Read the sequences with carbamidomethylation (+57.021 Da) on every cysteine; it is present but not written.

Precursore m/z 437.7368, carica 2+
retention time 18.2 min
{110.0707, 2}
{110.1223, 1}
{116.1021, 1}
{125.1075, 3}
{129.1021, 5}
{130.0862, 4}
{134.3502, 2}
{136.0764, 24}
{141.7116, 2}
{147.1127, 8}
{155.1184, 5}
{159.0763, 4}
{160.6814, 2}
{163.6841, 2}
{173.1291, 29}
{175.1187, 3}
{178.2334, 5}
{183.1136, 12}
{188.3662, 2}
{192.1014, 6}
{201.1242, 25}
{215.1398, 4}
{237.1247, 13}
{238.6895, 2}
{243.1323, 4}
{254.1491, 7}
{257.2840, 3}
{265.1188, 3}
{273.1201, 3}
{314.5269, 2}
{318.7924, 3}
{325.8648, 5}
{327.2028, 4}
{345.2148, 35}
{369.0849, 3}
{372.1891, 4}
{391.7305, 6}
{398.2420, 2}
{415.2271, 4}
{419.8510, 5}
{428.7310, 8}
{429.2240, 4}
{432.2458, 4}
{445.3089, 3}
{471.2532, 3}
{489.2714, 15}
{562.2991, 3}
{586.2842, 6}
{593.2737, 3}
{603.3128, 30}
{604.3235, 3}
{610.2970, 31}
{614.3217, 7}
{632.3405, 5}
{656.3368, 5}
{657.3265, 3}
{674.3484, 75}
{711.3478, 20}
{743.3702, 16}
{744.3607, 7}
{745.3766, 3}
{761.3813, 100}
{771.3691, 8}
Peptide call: LSANGSPTK
Confidence in the match: near certain
Monoisotopic mass: 873.4556 Da
Share of listed intensity explained: 67%
Bond coverage: 7 of 8
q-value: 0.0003
Neutral mass: 873.459 Da
Peaks accounted for: {"y1-H2O": 129.1021, "y1-NH3": 130.0862, "y1": 147.1127, "int SA": 159.0763, "a2": 173.1291, "b2-H2O": 183.1136, "b2": 201.1242, "b3-H2O": 254.1491, "int SAN": 273.1201, "y3-H2O": 327.2028, "y3": 345.2148, "y8-H2O++": 372.1891, "precursor-H2O++": 428.7310, "precursor-NH3++": 429.2240, "y4": 432.2458, "y5-H2O": 471.2532, "y5": 489.2714, "y6-NH3": 586.2842, "y6": 603.3128, "y7-H2O": 656.3368, "y7-NH3": 657.3265, "y7": 674.3484, "y8-H2O": 743.3702, "y8-NH3": 744.3607, "y8": 761.3813}

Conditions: Cleavage enzyme: trypsin. Instrument: Orbitrap Fusion Lumos (fragmentation by HCD).